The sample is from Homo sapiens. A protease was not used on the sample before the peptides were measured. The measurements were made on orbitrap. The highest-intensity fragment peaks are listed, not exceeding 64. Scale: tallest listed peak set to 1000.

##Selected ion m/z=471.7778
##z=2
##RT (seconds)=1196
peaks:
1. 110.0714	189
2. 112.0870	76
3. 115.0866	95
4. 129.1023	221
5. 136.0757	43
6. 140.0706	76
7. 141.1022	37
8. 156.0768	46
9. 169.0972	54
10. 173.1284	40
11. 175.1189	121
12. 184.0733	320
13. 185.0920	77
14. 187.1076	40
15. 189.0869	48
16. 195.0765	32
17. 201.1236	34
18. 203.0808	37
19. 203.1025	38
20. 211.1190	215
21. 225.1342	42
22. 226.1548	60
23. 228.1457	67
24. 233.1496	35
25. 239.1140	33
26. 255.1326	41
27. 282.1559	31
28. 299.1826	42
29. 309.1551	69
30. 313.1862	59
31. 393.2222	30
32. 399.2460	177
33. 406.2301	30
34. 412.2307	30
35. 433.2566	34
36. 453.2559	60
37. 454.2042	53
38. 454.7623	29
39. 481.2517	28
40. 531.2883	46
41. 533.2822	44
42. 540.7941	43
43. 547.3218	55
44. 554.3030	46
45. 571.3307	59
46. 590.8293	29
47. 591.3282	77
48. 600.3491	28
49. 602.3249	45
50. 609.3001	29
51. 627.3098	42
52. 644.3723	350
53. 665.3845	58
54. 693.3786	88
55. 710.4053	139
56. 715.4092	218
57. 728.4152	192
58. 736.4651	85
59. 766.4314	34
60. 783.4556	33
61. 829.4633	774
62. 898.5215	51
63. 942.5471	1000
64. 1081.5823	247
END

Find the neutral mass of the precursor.
941.541 Da, which is the difference m/z − 1.00728 multiplied by 2.

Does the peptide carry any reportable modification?
No, nothing to report.

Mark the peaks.
y2: 233.1496
y5: 547.3218
y6: 644.3723
y7: 715.4092
b2: 228.1457
b3: 299.1826
b5: 453.2559
b6: 554.3030
b7: 710.4053
b8 2+: 406.2301
b2-NH3: 211.1190
b3-NH3: 282.1559
b7-NH3: 693.3786
precursor: 942.5471
internal PGTR: 412.2307
R-NH3 immonium: 112.0870

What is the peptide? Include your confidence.
* ARAPGTRTL | 0.99

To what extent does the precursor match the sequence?
Compared with the calculated m/z (471.7776), the error amounts to +0.4 ppm.

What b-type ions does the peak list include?
b2, b3, b5, b6, b7 and b8.